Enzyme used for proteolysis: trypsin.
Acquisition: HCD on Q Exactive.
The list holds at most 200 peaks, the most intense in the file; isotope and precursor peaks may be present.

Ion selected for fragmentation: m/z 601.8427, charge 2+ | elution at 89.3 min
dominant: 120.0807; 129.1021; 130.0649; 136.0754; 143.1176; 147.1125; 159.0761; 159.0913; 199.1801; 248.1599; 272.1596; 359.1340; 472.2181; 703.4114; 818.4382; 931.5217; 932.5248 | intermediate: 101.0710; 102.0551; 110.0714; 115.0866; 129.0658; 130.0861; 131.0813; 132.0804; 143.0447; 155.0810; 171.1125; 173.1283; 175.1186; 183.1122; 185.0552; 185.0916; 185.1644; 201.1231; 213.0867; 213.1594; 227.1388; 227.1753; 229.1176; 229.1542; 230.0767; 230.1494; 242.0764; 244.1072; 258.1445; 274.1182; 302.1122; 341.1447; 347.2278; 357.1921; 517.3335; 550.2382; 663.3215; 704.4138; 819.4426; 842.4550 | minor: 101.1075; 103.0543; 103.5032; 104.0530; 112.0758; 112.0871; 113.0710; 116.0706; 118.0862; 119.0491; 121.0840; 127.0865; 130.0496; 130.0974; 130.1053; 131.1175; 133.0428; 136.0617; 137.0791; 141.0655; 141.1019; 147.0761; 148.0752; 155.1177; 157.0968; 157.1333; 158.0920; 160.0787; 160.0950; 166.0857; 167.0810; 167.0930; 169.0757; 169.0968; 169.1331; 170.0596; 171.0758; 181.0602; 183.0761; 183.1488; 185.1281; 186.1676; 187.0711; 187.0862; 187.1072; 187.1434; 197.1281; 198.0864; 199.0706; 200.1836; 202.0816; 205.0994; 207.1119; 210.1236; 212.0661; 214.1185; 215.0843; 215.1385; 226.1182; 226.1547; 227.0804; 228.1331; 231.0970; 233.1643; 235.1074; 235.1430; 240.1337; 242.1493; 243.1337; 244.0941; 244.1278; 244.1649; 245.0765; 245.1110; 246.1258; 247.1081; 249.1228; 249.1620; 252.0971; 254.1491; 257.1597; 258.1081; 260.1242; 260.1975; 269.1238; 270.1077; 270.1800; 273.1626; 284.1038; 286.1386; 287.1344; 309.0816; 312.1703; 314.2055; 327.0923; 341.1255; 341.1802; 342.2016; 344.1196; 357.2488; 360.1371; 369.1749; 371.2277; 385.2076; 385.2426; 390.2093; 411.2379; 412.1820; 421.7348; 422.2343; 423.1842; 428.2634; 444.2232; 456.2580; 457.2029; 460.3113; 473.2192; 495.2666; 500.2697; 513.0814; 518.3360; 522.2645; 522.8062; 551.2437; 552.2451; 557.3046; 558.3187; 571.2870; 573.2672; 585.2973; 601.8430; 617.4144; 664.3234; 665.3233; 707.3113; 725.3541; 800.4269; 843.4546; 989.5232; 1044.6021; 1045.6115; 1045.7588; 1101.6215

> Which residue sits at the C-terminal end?
K (lysine).

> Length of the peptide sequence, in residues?
Residue count: 11.

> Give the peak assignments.
147.1125 y1+ +K | 248.1599 y2+ +T | 347.2278 y3+ +V | 460.3113 y4+ +L | 517.3335 y5+ +G | 703.4114 y6+ +W | 818.4382 y7+ +D | 931.5217 y8+ +I | 1044.6021 y9+ +I | 522.8062 y9++ | 1101.6215 y10+ +G | 159.0761 b2+ +TG | 272.1596 b3+ +I | 385.2426 b4+ +I | 500.2697 b5+ +D | 129.1021 y1-H2O+ | 130.0861 y1-NH3+ | 230.1494 y2-H2O+ | 800.4269 y7-H2O+ | 141.0655 b2-H2O+ | 254.1491 b3-H2O+ | 725.3541 b7-H2O+ | 131.0813 a2+ | 244.1649 a3+ | 357.2488 a4+ | 601.8430 precursor++ | 270.1800 int. GLV | 314.2055 int. LVT | 342.2016 int. IID | 357.1921 int. WGL | 359.1340 int. DWG | 371.2277 int. GLVT | 456.2580 int. WGLV | 472.2181 int. IDWG | 101.1075 Imm-K | 159.0913 Imm-W | 160.0787 b2+ isotope | 160.0950 Imm-W isotope | 249.1620 y2+ isotope | 273.1626 b3+ isotope | 360.1371 int. DWG isotope | 473.2192 int. IDWG isotope | 518.3360 y5+ isotope | 704.4138 y6+ isotope | 819.4426 y7+ isotope | 932.5248 y8+ isotope | 1045.6115 y9+ isotope

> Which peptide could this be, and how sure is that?
TGIIDWGLVTK
Estimated confidence: confident
Next best: none found

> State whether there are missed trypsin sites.
None were missed.

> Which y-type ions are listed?
y1, y2, y3, y4, y5, y6, y7, y8, y9 and y10.